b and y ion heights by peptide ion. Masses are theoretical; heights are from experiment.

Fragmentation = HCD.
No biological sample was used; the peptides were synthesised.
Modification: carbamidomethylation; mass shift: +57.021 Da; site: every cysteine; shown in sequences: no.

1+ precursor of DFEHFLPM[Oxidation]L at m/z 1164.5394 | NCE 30
-----
[279.14:2] y2
[376.19:24] y3
[392.15:2] b3
[489.27:6] y4
[529.20:73] b4
[676.27:100] b5
[773.40:4] y6
[789.36:69] b6
[886.41:3] b7
[1033.44:2] b8
-----

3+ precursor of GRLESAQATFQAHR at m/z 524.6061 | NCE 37
-----
[156.59:4] y2++
[175.12:55] y1
[192.11:3] y3++
[214.13:6] b2
[256.14:2] y4++
[272.15:1] b5++
[307.67:18] b6++
[312.18:19] y2
[327.21:2] b3
[329.67:12] y5++
[371.70:10] b7++
[380.20:6] y6++
[383.21:65] y3
[407.21:8] b8++
[415.72:3] y7++
[456.26:29] b4
[457.74:3] b9++
[511.27:88] y4
[531.27:2] b10++
[543.29:46] b5
[614.33:100] b6
[623.30:5] y11++
[658.34:95] y5
[699.35:3] b13++
[742.38:81] b7
[759.39:73] y6
[813.42:36] b8
[830.43:52] y7
[914.47:13] b9
[958.49:5] y8
[1061.54:3] b10
[1189.60:1] b11
-----

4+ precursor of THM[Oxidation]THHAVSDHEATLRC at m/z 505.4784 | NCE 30
-----
[179.05:8] y1
[239.11:36] b2
[335.15:11] y2
[381.16:16] b6++
[386.15:6] b3
[416.68:12] b7++
[424.18:39] b11+++
[443.71:19] y7++
[448.23:12] y3
[465.89:41] y12+++
[466.21:38] b8++
[467.20:34] b12+++
[487.20:5] b4
[490.88:16] b13+++
[501.23:39] y8++
[511.57:9] y13+++
[544.74:14] y9++
[545.25:14] y14+++
[549.28:52] y4
[567.24:48] b10++
[594.28:72] y10++
[620.32:100] y5
[624.26:12] b5
[629.80:47] y11++
[635.77:14] b11++
[639.95:9] y16+++
[698.33:19] y12++
[749.36:44] y6
[1133.48:5] b10
-----

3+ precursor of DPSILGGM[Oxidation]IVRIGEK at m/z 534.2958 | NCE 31
-----
[147.11:19] y1
[213.09:15] b2
[300.12:23] b3
[333.18:4] y3
[413.20:5] b4
[446.26:4] y4
[481.28:3] y8++
[509.79:8] y9++
[526.29:7] b5
[538.30:72] y10++
[594.84:100] y11++
[602.36:6] y5
[651.38:20] y12++
[694.90:32] y13++
[701.43:6] y6
[743.43:5] y14++
[814.51:5] y7
[1075.59:5] y10
-----

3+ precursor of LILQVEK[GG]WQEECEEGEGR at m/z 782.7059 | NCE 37
-----
[175.12:22] y1
[227.18:100] b2
[232.14:53] y2
[340.26:10] b3
[361.18:10] y3
[418.20:76] y4
[468.32:4] b4
[547.25:50] y5
[676.29:34] y6
[836.32:70] y7
[965.36:62] y8
[1094.41:76] y9
[1222.46:63] y10
[1408.54:70] y11
[1650.68:11] y12
[1779.72:8] y13
-----

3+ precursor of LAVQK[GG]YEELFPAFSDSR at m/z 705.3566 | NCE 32
-----
[175.12:2] y1
[185.13:10] b2
[262.15:25] y2
[284.20:3] b3
[377.18:2] y3
[390.19:26] y7++
[412.26:3] b4
[463.72:4] y8++
[464.21:7] y4
[538.27:1] b8++
[611.28:21] y5
[654.39:3] b5
[682.32:20] y6
[779.37:100] y7
[817.46:3] b6
[926.44:13] y8
[946.50:2] b7
[1039.52:2] y9
[1075.54:8] b8
[1168.56:2] y10
[1188.63:5] b9
[1335.69:2] b10
-----

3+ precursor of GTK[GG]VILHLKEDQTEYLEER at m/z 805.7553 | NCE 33
-----
[159.08:13] b2
[175.12:41] y1
[304.16:72] y2
[401.21:64] b3
[433.20:27] y3
[500.28:39] b4
[546.29:29] y4
[613.37:14] b5
[674.88:10] b11++
[709.35:88] y5
[720.34:42] y11++
[726.45:16] b6
[776.88:40] y12++
[838.39:66] y6
[845.41:100] y13++
[863.51:24] b7
[901.95:65] y14++
[939.44:100] y7
[958.49:81] y15++
[976.59:18] b8
[1008.03:94] y16++
[1067.50:62] y8
[1129.09:24] y17++
[1182.53:71] y9
[1311.57:89] y10
[1439.66:83] y11
[1552.75:37] y12
[1689.81:9] y13
-----

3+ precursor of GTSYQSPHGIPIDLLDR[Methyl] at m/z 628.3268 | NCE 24
-----
[159.08:17] b2
[189.13:3] y1
[304.16:2] y2
[409.17:2] b4
[417.25:4] y3
[428.25:32] y7++
[514.74:3] b10++
[530.33:4] y4
[581.83:13] y10++
[630.36:9] y11++
[645.36:11] y5
[673.88:23] y12++
[737.90:31] y13++
[758.44:2] y6
[819.44:34] y14++
[855.49:29] y7
[862.95:100] y15++
[1025.60:2] y9
[1028.48:6] b10
-----

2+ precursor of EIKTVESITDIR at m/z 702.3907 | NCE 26
-----
[175.12:5] y1
[243.13:4] b2
[288.20:100] y2
[371.23:10] b3
[403.23:4] y3
[472.28:12] b4
[504.28:9] y4
[571.34:9] b5
[581.33:76] y10++
[617.36:6] y5
[637.87:22] y11++
[700.39:6] b6
[704.39:27] y6
[787.42:2] b7
[833.44:49] y7
[900.50:2] b8
[932.50:43] y8
[1033.55:69] y9
[1116.58:20] b10
[1161.65:10] y10
-----

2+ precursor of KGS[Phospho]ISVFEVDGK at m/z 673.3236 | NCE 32
-----
[147.11:25] y1
[186.12:49] b2
[204.13:100] y2
[319.16:60] y3
[353.12:5] b3
[418.23:28] y4
[547.27:20] y5
[553.24:3] b5
[652.31:7] b6
[694.34:35] y6
[793.41:14] y7
[799.38:8] b7
[880.44:45] y8
[928.42:19] b8
[993.53:23] y9
[1027.49:10] b9
[1142.51:16] b10
[1160.52:3] y10
[1199.53:3] b11
[1217.54:5] y11
-----